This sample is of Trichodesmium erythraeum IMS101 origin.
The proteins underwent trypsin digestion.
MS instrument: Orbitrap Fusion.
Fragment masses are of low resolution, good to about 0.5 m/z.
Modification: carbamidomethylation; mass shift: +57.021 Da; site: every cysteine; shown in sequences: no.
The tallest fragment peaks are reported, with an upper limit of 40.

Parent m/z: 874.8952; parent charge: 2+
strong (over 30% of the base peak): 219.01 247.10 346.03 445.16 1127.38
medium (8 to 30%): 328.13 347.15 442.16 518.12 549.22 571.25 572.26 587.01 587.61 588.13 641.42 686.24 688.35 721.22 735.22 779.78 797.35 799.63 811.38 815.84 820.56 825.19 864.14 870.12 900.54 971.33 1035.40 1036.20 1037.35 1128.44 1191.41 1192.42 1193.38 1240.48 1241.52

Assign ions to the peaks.
442.16 = y4; 571.25 = y5 +E; 686.24 = y6 +D; 1035.40 = y9 +SM(ox)D; 518.12 = y9^2; 1191.41 = y11 +GV; 247.10 = b2 +DM; 346.03 = b3 +V; 445.16 = b4 +V; 328.13 = b3-18; 219.01 = a2; 572.26 = y5 M+1; 1036.20 = y9 M+1

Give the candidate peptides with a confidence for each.
DMVVLGVSM(ox)DDEASHK
Est. probability: 99%

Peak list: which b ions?
b2, b3 and b4.

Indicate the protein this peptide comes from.
thioredoxin-dependent peroxiredoxin (Tery_3959, Q10XN9), residues 63 to 78.